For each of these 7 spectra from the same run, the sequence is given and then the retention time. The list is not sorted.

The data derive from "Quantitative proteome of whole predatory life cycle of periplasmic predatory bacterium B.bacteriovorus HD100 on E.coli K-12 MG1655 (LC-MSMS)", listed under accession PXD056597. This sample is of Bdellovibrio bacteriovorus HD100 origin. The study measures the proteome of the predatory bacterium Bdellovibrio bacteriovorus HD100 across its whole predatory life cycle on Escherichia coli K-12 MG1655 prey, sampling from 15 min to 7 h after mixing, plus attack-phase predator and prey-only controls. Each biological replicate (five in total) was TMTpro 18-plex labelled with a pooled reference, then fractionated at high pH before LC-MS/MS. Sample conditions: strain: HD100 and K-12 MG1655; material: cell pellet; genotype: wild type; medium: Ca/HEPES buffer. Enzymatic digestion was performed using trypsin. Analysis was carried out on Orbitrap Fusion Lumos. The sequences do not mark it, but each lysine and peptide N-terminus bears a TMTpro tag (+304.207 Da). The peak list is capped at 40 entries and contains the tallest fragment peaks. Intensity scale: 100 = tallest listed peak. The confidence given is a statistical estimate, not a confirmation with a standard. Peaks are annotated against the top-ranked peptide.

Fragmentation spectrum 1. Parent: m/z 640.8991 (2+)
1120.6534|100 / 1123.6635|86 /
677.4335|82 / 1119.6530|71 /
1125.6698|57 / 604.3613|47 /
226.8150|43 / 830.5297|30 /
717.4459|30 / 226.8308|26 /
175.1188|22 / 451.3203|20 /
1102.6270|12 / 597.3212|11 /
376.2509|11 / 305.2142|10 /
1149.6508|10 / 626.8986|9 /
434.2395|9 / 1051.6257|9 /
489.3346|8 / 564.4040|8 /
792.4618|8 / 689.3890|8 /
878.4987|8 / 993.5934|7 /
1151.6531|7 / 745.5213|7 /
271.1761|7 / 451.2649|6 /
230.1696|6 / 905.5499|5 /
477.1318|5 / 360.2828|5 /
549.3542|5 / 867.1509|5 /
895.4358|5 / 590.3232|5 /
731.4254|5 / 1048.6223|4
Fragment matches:
y1 +R: 175.1188
y3 +YL: 451.2649
y5 +IL: 677.4335
y6 +D: 792.4618
y7 +L: 905.5499
b1 +A: 376.2509
b2 +L: 489.3346
b3 +D: 604.3613
b4 +I: 717.4459
b5 +L: 830.5297
b6 +Y: 993.5934
y2-NH3: 271.1761
y3-NH3: 434.2395
intact tag: 305.2142
Candidate: ALDILYLR
How sure: very high
RT (min): 85.3

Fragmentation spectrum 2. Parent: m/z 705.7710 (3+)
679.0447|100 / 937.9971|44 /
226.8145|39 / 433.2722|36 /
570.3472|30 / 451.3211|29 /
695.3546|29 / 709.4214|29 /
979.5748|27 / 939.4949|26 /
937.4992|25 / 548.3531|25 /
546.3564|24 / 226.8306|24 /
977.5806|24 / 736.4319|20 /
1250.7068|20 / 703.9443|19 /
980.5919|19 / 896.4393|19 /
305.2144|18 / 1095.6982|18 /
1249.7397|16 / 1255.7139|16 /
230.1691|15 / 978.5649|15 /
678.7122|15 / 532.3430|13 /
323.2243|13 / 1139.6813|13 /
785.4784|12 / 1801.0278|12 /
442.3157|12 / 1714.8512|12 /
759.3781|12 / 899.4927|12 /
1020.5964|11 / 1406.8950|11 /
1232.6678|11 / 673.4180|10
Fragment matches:
y1 +K: 451.3211
y2^2 +K: 442.3157
y4 +PD: 1095.6982
y4^2: 548.3531
y7 +PTL: 1406.8950
y7^2: 703.9443
y8^2 +Y: 785.4784
b1 +Q: 433.2722
b2 +I: 546.3564
b3 +Y: 709.4214
b6 +PTL: 1020.5964
b8 +PD: 1232.6678
intact tag: 305.2144
Candidate: QIYPTLPDKK
How sure: very high
RT (min): 63.4

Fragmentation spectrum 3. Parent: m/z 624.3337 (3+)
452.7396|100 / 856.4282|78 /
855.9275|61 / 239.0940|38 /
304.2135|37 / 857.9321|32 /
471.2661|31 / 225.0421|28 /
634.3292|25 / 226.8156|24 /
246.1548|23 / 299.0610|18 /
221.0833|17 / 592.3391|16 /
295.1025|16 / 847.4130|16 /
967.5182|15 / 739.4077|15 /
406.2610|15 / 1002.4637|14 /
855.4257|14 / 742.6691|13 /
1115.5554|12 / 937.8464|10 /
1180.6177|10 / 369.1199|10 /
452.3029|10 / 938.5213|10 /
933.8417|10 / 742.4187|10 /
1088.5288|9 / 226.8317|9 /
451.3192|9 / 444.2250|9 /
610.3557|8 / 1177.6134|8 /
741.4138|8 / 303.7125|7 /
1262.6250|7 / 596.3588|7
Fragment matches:
y2 +AR: 246.1548
y4 +PQ: 471.2661
y5 +Y: 634.3292
y7^2 +NR: 452.7396
b1 +T: 406.2610
b2 +W: 592.3391
b3 +F: 739.4077
b5 +LD: 967.5182
y7-NH3^2: 444.2250
y8-NH3: 1002.4637
y9-NH3: 1115.5554
y10-NH3: 1262.6250
Candidate: TWFLDNRYPQAR
How sure: very high
RT (min): 67.0

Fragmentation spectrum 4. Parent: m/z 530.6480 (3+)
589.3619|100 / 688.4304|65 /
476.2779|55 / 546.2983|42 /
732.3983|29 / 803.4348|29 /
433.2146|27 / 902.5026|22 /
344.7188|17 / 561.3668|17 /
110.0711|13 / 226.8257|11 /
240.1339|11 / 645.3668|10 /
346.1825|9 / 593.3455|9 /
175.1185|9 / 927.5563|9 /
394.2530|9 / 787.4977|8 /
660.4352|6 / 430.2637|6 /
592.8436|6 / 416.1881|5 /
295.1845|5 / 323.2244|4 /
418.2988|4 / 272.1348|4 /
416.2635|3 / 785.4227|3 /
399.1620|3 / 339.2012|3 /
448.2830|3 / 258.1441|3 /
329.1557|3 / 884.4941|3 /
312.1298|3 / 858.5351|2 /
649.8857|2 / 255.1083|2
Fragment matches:
y1 +R: 175.1185
y3 +GN: 346.1825
y4 +S: 433.2146
y5 +L: 546.2983
y6 +V: 645.3668
y7 +S: 732.3983
y8 +A: 803.4348
y9 +V: 902.5026
b2 +GN: 476.2779
b3 +L: 589.3619
b4 +V: 688.4304
b5 +V: 787.4977
b6 +A: 858.5351
y2-NH3: 272.1348
y3-NH3: 329.1557
y4-NH3: 416.1881
y8-H2O: 785.4227
y9-H2O: 884.4941
b7-H2O: 927.5563
a2: 448.2830
a3: 561.3668
a4: 660.4352
int. VAS-H2O: 240.1339
int. VAS: 258.1441
Candidate: GNLVVASVLSGNR
How sure: very high
RT (min): 73.7

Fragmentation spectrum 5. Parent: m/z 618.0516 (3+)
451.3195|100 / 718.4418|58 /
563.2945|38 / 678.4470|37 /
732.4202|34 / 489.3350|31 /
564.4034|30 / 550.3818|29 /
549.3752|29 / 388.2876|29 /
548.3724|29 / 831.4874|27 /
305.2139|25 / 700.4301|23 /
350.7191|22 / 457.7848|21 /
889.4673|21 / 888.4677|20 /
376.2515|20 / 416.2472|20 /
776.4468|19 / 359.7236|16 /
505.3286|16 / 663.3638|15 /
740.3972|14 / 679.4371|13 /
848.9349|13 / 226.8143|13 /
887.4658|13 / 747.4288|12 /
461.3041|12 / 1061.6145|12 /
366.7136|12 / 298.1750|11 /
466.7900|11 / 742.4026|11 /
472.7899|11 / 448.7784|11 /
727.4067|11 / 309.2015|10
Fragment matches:
y1 +K: 451.3195
y2 +L: 564.4034
y3 +N: 678.4470
b1 +A: 376.2515
b2 +L: 489.3350
b4 +QT: 718.4418
b7 +LTE: 1061.6145
b4-H2O: 700.4301
intact tag: 305.2139
Candidate: ALQTLTELNLK
How sure: very high
RT (min): 84.6

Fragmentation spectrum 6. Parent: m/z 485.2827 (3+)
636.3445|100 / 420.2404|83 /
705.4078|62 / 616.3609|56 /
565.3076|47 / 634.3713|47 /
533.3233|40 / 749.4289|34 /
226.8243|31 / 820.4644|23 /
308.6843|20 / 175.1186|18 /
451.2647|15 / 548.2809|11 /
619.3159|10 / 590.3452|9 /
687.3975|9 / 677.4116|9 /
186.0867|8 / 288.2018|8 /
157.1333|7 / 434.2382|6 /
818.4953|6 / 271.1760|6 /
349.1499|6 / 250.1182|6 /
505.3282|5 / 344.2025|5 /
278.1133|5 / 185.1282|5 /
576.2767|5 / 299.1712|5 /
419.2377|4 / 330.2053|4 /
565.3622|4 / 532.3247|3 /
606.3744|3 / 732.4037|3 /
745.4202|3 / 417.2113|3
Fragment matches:
y1 +R: 175.1186
y2 +L: 288.2018
y3 +Y: 451.2647
y4 +N: 565.3076
y5 +A: 636.3445
y6 +L: 749.4289
y7 +A: 820.4644
b1 +D: 420.2404
b2 +I: 533.3233
b3 +T: 634.3713
b4 +A: 705.4078
b5 +L: 818.4953
y2-NH3: 271.1760
y3-NH3: 434.2382
y4-NH3: 548.2809
y5-NH3: 619.3159
y6-NH3: 732.4037
b3-H2O: 616.3609
b4-H2O: 687.3975
a2: 505.3282
a3: 606.3744
a4: 677.4116
int. AL-CO: 157.1333
int. AL: 185.1282
int. AN: 186.0867
int. NY-CO: 250.1182
int. NY: 278.1133
int. LAN: 299.1712
int. ANY: 349.1499
Candidate: DITALANYLR
How sure: very high
RT (min): 83.5

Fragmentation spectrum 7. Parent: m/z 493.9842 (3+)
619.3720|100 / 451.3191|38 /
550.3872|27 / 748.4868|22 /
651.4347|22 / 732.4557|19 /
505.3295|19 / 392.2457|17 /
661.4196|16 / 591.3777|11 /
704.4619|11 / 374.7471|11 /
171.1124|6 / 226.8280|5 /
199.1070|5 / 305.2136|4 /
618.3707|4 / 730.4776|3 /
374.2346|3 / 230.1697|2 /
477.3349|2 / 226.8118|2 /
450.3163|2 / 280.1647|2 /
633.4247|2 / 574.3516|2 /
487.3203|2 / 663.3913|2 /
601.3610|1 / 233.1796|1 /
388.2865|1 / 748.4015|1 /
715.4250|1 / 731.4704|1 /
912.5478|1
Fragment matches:
y1 +K: 451.3191
y2 +V: 550.3872
y3 +T: 651.4347
y4 +P: 748.4868
y4^2: 374.7471
b1 +S: 392.2457
b2 +L: 505.3295
b3 +N: 619.3720
b4 +I: 732.4557
y3-H2O: 633.4247
y4-H2O: 730.4776
b2-H2O: 487.3203
b3-H2O: 601.3610
b4-NH3: 715.4250
b6-H2O: 912.5478
a2: 477.3349
a3: 591.3777
a4: 704.4619
int. PT-CO: 171.1124
int. PT: 199.1070
intact tag: 305.2136
Candidate: SLNIPTVK
How sure: very high
RT (min): 67.4